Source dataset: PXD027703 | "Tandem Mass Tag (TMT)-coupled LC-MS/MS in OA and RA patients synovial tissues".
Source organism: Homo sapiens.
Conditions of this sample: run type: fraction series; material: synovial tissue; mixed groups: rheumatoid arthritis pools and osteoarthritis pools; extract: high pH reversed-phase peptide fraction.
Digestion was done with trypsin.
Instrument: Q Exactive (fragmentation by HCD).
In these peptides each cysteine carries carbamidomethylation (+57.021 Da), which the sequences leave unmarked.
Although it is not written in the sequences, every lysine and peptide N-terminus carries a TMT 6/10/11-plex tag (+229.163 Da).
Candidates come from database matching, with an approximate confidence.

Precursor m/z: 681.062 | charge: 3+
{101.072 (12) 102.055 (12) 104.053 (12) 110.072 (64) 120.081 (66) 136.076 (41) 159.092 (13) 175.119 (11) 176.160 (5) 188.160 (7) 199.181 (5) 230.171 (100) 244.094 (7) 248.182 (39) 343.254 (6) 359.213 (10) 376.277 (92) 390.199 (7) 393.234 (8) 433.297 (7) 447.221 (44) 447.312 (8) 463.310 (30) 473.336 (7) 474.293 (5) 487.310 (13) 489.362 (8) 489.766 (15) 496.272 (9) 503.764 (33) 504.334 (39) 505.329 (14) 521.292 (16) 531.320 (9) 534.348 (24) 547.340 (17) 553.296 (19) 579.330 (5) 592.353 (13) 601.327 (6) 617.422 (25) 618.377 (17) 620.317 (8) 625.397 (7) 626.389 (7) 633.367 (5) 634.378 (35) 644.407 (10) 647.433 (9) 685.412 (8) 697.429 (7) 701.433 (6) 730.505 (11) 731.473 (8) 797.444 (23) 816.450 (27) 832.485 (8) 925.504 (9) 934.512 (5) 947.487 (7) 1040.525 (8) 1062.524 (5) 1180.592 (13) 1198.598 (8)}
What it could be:
  YQIYQDGTLLIQK (secure, 99%)
Modified residues: only the fixed ones
Theoretical neutral mass: 2040.1661 Da
Measured neutral mass: 2040.164 Da
Assignments: 101.072 (Imm-Q), 136.076 (Imm-Y), 230.171 (cleaved tag), 376.277 (y1), 393.234 (b1), 487.310 (y2-NH3), 504.334 (y2), 521.292 (b2), 617.422 (y3), 634.378 (b3), 730.505 (y4), 797.444 (b4), 925.504 (b5), 1040.525 (b6), 1180.592 (b8-H2O), 1198.598 (b8)